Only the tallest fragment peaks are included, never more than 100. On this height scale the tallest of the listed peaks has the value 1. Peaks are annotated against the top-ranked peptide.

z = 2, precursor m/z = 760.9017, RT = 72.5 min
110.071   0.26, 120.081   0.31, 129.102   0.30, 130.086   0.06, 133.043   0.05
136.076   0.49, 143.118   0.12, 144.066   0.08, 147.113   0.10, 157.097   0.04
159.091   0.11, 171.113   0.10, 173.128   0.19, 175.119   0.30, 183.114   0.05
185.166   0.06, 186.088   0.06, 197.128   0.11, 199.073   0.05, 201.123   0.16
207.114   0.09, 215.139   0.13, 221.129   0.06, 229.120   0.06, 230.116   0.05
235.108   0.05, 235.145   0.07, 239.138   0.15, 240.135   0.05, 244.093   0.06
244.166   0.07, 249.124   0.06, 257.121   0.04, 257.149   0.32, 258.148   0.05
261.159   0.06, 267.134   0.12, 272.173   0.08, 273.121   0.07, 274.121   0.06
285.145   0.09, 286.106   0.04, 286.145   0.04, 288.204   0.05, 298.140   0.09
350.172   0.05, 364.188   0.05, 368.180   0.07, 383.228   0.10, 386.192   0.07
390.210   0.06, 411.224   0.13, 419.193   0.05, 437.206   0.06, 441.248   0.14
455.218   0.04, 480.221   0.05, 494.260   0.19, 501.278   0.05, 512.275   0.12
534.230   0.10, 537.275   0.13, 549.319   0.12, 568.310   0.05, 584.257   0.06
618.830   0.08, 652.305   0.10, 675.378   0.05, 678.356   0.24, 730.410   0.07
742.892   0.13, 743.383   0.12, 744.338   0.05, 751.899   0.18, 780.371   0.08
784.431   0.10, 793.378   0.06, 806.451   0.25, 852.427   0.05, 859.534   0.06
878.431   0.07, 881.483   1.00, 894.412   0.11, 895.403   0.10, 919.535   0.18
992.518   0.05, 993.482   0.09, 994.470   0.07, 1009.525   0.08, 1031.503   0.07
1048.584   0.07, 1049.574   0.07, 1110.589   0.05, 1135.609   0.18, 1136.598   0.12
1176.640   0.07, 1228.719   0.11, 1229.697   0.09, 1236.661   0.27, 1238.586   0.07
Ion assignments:
m/z 120.081: imm. F
m/z 144.066: a1
m/z 175.119: y1
m/z 257.149: a2
m/z 267.134: b2-H2O
m/z 285.145: b2
m/z 288.204: y2
m/z 368.180: b3-H2O
m/z 386.192: b3
m/z 455.218: b4-H2O
m/z 549.319: y4
m/z 568.310: y9²⁺
m/z 584.257: b5-H2O
m/z 618.830: y10²⁺
m/z 675.378: y11²⁺
m/z 678.356: y5
m/z 751.899: precursor-H2O²⁺
m/z 806.451: y6
m/z 919.535: y7
m/z 1048.584: y8
m/z 1135.609: y9
m/z 1236.661: y10
Matches:
1) (ac)-ELTSELKENFIR (confidence 80%)
Observed mass: 1519.789 Da

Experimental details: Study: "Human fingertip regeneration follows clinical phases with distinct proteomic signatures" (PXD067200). The sample is from Homo sapiens. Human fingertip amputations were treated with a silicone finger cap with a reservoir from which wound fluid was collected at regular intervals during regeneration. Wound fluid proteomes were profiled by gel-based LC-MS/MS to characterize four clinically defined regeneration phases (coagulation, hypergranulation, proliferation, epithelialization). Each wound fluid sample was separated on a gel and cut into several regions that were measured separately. Experimental condition: material: wound fluid; clinical group: fingertip amputation wound; treatment: silicone finger cap. Cleavage enzyme: trypsin. The experiment used Q Exactive HF as its mass spectrometer.